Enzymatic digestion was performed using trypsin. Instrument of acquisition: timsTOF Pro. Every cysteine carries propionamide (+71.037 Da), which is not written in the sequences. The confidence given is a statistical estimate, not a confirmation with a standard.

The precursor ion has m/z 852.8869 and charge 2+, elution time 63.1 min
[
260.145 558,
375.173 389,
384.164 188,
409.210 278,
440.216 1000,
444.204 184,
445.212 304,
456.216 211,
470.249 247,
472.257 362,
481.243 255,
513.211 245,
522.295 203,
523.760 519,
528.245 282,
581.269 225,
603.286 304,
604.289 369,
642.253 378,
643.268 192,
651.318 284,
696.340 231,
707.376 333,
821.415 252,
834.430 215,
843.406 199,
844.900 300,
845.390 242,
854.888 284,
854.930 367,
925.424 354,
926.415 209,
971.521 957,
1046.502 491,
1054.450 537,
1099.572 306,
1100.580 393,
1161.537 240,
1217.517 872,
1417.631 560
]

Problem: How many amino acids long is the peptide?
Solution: 13 amino acid residues.

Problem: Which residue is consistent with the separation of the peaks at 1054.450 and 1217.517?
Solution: The gap equals 163.067 and corresponds to tyrosine (Y), which has a residue mass of 163.063.

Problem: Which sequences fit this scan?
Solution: LCSLYENDCIFDK
Reliability: very strong, 99%

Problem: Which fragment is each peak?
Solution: 260.145 = a2+ | 375.173 = b3+ | 409.210 = y3+ | 470.249 = b4-H2O+ | 522.295 = y4+ | 651.318 = b5+ | 696.340 = y5+ | 925.424 = y7+ | 1054.450 = y8+ | 1217.517 = y9+ | 1417.631 = y11+

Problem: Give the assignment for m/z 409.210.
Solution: The ion observed at m/z 409.210 is y3+. It represents the last 3 residues (FDK), charge 1+.

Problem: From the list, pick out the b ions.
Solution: b3 and b5.

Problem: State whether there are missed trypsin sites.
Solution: Zero.